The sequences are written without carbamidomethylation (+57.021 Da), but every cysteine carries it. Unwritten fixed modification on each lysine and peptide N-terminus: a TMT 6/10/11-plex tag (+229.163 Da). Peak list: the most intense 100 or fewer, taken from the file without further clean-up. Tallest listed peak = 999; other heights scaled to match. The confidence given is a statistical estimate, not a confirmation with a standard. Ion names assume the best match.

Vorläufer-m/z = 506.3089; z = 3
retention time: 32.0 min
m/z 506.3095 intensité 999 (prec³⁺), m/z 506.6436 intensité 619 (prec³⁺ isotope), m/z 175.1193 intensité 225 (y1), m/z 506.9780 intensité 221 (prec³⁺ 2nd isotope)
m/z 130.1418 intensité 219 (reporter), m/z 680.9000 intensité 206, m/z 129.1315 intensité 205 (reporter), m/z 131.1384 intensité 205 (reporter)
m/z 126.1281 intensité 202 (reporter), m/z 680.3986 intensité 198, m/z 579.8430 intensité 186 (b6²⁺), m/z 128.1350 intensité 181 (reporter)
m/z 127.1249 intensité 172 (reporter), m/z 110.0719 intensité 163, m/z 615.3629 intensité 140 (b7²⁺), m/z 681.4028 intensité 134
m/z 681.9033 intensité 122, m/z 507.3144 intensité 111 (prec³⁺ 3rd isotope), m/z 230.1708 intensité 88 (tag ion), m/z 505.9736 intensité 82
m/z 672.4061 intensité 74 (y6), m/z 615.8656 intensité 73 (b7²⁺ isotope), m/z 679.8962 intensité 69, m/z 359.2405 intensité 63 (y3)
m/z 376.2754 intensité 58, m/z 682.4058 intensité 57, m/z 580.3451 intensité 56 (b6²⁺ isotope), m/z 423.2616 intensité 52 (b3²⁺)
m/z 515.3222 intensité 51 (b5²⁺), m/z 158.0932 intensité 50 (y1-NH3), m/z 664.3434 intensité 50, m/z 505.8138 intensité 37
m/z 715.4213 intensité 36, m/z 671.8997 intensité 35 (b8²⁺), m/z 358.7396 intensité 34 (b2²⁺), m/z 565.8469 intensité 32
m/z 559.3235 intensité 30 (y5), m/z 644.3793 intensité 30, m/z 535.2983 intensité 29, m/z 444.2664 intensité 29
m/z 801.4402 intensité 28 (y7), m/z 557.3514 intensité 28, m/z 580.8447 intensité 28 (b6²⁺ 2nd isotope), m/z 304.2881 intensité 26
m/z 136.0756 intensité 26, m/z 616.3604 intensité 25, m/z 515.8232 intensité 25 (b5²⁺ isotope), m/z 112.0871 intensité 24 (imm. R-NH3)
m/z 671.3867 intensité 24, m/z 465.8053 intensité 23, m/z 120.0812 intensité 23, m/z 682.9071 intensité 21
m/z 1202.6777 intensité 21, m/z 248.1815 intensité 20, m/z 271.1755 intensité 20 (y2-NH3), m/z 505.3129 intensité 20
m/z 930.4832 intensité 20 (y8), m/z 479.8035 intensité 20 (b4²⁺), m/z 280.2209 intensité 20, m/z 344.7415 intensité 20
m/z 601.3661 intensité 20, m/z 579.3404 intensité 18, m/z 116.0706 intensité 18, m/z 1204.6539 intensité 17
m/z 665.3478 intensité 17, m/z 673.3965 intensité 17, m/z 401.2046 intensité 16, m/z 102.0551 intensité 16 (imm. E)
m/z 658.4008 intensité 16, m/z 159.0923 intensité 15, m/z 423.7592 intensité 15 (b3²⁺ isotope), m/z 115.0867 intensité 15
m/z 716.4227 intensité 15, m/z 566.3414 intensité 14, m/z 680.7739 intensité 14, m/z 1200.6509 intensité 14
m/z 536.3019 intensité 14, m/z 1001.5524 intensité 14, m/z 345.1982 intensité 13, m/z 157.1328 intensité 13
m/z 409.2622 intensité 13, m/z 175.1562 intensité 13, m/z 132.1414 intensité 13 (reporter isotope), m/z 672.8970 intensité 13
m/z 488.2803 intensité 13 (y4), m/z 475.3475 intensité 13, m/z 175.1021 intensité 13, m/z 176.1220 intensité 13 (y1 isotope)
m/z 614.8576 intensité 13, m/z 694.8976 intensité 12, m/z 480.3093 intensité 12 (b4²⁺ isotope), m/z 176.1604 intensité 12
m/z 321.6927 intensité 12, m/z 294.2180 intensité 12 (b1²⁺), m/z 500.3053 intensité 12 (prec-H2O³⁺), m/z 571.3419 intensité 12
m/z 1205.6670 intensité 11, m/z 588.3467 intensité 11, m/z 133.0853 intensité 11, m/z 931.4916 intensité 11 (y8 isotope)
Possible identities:
1) KEELAEALR (0.99)
Molecular formula: C61[13C]8H119N15[15N]2O20
Monoisotopic mass: 1515.9026 Da
Mass error: +1.5 ppm
Explained intensity: 69%
Backbone bonds with an ion: 8 of 8
Protein: DNA replication licensing factor MCM4 (Mcm4, A6JSR9)
Taxon: Rattus norvegicus
Neutral mass: 1515.905 Da
Probable second peptide in the scan: DVLTGHEFNVR, 3+, precursor 505.94. Ions: b2 444.2664, y4 535.2983, b3 557.3514, b4 658.4008, y5 664.3434, b5 715.4213

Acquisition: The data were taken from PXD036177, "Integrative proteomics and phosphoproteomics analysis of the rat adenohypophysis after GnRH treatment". Organism: Rattus norvegicus. Sample details: material: adenohypophysis; multiplexed conditions: negative control and GnRH (gonadorelin) treated. Cleaved with trypsin. Mass spectrometer Q Exactive HF, fragmentation HCD.